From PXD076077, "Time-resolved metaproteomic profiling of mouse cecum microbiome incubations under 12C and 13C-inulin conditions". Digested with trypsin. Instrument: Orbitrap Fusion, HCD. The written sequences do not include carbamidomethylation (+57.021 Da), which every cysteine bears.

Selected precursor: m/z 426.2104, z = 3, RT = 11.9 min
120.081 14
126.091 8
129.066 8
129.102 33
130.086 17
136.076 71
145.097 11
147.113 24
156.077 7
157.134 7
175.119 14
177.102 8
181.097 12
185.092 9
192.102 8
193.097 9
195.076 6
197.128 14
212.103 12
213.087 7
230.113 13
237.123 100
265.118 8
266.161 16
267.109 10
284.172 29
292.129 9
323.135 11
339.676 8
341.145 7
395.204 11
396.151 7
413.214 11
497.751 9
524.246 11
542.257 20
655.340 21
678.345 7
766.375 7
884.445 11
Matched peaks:
147.113	y1
284.172	y2
413.214	y3
542.257	y4
655.340	y5
884.445	y7
265.118	b2
129.102	y1-H2O
130.086	y1-NH3
266.161	y2-H2O
395.204	y3-H2O
524.246	y4-H2O
766.375	y6-NH3
497.751	y8-H2O 2+
237.123	a2
212.103	int(QT-H2O)
230.113	int(QT)
267.109	int(EH)
292.129	int(YQ)
396.151	int(EEH)
136.076	imm Y
Match: TYQTQLEEHK
ID confidence: very high
PTMs: none; Matched intensity: 72%; Measured neutral mass: 1275.609 Da; Order not shown by the fragments: T1-Y2, T4-Q5